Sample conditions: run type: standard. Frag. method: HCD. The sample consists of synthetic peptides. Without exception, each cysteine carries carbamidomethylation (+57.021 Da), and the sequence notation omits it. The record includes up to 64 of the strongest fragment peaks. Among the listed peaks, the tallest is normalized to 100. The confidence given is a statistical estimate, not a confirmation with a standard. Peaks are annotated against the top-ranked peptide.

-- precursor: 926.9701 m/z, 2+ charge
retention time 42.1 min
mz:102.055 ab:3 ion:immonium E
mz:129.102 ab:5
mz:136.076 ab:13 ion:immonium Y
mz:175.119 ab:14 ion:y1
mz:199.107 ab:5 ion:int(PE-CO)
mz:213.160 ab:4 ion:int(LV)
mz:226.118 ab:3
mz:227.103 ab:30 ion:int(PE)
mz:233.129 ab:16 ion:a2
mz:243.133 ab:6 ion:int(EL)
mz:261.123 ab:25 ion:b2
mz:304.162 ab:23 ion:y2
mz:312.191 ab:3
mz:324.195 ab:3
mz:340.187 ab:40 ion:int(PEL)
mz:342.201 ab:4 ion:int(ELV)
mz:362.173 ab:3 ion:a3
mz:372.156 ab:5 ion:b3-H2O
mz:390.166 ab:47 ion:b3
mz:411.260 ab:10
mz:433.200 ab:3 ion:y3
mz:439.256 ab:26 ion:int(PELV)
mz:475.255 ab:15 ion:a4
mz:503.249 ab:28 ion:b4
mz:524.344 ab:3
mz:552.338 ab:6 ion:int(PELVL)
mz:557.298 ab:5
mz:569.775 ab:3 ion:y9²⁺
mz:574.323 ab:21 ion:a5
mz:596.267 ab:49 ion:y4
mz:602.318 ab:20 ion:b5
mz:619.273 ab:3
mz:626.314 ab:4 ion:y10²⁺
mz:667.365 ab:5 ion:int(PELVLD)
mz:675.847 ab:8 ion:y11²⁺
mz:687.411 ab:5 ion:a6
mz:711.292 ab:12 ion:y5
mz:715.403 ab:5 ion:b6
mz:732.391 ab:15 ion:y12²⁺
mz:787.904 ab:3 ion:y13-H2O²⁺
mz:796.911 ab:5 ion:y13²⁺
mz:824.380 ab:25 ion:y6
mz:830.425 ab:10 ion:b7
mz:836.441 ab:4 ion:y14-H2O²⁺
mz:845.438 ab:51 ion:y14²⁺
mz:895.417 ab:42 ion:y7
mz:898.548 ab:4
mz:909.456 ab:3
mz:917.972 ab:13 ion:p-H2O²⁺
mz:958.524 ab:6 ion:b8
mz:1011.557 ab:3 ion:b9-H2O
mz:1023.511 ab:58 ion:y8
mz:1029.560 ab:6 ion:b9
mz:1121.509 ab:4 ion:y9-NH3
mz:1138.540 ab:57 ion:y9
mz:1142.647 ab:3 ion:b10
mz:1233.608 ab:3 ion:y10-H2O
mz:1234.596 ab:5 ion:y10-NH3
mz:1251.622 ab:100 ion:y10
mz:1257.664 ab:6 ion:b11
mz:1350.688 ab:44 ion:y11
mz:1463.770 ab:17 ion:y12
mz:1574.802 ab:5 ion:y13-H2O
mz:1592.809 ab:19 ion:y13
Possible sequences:
1. YPELVLDKALDYEER, probability 0.99
Chemical formula: C84H129N19O28; Calculated mass: 1851.9254 Da; Error: +0.1 ppm; Backbone bonds with an ion: 14 of 14; Residues whose order the peaks leave open: none